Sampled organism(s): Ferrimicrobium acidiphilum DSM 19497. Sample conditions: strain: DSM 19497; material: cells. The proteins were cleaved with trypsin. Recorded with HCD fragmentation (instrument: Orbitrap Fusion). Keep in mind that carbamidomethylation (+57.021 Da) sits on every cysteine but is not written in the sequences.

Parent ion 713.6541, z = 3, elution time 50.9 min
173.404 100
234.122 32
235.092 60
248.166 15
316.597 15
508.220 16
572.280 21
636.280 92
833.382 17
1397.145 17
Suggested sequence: NFPDPWEVFEEIGADAM(ox)R, probability 60%
Neutral mass: 2137.940 Da
Ions assigned: 234.122 a_2, 508.220 y_4, 572.280 y_6-64, 636.280 y_6, 833.382 y_14^2